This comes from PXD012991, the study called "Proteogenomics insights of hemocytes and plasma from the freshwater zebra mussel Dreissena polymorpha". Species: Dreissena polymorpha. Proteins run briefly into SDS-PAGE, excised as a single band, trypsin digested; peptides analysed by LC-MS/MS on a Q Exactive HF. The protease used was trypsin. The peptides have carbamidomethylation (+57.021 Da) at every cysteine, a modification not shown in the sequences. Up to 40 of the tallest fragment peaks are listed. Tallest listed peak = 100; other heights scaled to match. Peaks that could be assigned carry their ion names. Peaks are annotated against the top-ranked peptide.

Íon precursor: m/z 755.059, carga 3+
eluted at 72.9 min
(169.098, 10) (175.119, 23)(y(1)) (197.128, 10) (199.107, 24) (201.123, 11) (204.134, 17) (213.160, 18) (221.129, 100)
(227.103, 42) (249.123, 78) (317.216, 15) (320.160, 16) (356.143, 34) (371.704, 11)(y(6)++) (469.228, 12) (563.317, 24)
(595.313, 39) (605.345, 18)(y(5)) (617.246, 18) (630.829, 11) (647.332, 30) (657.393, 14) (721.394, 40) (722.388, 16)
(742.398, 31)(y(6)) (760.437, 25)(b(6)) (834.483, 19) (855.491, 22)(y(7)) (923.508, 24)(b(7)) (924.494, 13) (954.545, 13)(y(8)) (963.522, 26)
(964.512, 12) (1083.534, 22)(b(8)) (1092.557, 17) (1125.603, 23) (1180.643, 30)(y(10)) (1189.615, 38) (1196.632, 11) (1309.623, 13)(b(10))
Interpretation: RLDYVLYCPEVLHSFPVR (strong)
Chemical formula: C105H159N27O27S; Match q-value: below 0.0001; Order not shown by the fragments: R1-L6, P9-E10, S14-V17